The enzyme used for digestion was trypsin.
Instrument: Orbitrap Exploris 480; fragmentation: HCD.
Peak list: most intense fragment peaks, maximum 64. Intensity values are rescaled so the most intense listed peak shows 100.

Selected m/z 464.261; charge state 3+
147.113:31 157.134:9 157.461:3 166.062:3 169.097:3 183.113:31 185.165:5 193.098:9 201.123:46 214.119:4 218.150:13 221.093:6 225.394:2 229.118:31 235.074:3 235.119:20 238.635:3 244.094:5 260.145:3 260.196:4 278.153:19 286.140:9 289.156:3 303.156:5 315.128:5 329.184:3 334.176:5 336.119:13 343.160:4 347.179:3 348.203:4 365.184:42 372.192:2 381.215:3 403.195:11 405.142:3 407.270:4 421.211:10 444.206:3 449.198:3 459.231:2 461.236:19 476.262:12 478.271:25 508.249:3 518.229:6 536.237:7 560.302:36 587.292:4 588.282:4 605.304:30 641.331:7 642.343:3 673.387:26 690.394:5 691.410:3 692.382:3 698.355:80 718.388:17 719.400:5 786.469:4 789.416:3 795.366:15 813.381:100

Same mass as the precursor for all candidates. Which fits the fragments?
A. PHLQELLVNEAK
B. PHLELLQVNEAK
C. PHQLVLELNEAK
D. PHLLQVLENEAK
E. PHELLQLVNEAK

Answer: A
Matched b and y ion counts: 13 for A, 6 for B, 6 for C, 5 for D and 7 for E.

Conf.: almost certain, 99%
Labelled peaks: 147.113 y1, 201.123 y2-NH3, 218.150 y2, 235.119 b2, 238.635 b4^2+, 303.156 b5^2+, 315.128 internal NEA, 329.184 y3-H2O, 343.160 internal VNE, 348.203 b3, 444.206 y4-NH3, 459.231 b4-NH3, 461.236 y4, 476.262 b4, 508.249 internal HLQE, 560.302 y5, 587.292 b5-H2O, 588.282 b5-NH3, 605.304 b5, 673.387 y6, 690.394 a6, 718.388 b6, 786.469 y7